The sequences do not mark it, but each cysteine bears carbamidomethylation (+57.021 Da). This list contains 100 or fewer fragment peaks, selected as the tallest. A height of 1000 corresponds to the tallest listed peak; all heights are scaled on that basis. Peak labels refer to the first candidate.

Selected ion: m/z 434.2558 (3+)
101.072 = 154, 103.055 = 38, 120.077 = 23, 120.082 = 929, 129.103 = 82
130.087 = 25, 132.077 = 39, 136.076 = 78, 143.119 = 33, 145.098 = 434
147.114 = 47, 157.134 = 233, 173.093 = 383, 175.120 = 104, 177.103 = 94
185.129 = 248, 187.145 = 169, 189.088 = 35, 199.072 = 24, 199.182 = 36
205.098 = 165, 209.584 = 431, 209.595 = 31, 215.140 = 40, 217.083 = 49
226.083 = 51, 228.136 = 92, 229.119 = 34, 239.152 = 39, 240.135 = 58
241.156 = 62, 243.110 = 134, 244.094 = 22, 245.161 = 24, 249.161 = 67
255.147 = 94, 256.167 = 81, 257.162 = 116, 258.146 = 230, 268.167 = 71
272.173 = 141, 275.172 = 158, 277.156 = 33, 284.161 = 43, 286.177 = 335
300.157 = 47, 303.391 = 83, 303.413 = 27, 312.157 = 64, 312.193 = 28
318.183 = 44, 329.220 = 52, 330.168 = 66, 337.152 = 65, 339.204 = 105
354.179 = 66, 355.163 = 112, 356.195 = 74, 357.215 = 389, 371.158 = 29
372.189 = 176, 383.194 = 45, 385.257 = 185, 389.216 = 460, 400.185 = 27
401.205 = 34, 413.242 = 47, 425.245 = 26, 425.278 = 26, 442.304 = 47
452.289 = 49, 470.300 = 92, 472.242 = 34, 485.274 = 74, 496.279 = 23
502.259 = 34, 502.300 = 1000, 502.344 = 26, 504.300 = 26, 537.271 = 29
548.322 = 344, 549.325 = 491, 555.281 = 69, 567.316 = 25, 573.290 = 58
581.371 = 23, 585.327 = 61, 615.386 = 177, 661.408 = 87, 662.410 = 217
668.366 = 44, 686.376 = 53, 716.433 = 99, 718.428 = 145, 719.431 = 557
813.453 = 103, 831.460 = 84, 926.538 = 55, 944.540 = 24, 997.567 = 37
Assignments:
| m/z | ion |
|---|---|
| 101.072 | immonium Q |
| 129.103 | y1-H2O |
| 130.087 | y1-NH3 |
| 145.098 | a2 |
| 147.114 | y1 |
| 173.093 | b2 |
| 256.167 | int(ALA) |
| 257.162 | y2-H2O |
| 258.146 | y2-NH3 |
| 268.167 | b3-H2O |
| 275.172 | y2 |
| 286.177 | b3 |
| 300.157 | int(AID) |
| 312.157 | int(IDT-H2O) |
| 329.220 | a4 |
| 330.168 | int(IDT) |
| 339.204 | b4-H2O |
| 356.195 | int(INQ) |
| 357.215 | b4 |
| 372.189 | y3-NH3 |
| 389.216 | y3 |
| 401.205 | int(AIDT) |
| 413.242 | int(LAID) |
| 442.304 | a5 |
| 452.289 | b5-H2O |
| 470.300 | b5 |
| 485.274 | y4-NH3 |
| 502.300 | y4 |
| 567.316 | b6-H2O |
| 585.327 | b6 |
| 615.386 | y5 |
| 668.366 | b7-H2O |
| 686.376 | b7 |
| 716.433 | y6 |
| 813.453 | y7-H2O |
| 831.460 | y7 |
| 926.538 | y8-H2O |
| 944.540 | y8 |
| 997.567 | y9-H2O |
Match: TALAIDTIINQK, 99%
PTMs: none
Elemental formula: C57H101N15O19
Explained intensity: 46%
Protein match: ATP synthase subunit alpha, mitochondrial (blw, P35381)
Neutral mass: 1299.746 Da
Residues the ladder does not order: T1-A2
Likely co-fragmented peptide: FGLYLPR (2+), giving y1 175.120, b2 205.098, y2 272.173, b3 318.183, y3 385.257, y4 548.322, y5 661.408, y6 718.428

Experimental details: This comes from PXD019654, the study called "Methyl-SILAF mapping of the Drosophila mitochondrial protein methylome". The sample was obtained from Drosophila melanogaster. Peptides were produced with trypsin as the protease. Fragmented by HCD.